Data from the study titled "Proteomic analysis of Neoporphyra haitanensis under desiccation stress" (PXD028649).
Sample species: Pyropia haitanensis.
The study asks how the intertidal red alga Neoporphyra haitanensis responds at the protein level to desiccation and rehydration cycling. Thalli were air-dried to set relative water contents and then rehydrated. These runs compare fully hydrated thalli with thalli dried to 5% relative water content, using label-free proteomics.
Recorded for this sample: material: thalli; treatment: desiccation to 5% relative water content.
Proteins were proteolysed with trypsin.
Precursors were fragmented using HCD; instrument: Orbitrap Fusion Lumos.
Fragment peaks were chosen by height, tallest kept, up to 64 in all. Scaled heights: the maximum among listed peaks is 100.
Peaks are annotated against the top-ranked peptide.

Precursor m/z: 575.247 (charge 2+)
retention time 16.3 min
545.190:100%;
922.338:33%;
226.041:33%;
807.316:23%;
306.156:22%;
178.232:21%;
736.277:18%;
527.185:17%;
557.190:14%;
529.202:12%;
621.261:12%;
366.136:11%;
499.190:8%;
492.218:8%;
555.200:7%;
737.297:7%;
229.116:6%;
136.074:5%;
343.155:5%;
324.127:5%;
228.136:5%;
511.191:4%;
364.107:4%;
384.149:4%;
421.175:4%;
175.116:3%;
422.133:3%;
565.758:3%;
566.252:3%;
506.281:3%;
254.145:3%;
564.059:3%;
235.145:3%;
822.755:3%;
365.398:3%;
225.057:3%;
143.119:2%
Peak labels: 175.116 = y1, 306.156 = y2, 421.175 = y3, 492.218 = y4, 621.261 = y5, 736.277 = y6, 807.316 = y7, 922.338 = y8, 228.136 = b3, 343.155 = b4
Suggested sequence: GGLDADEADMR
ID confidence: near certain
Elemental formula: C44H72N14O20S
Matched intensity: 31%
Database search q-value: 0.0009
Neutral mass: 1148.479 Da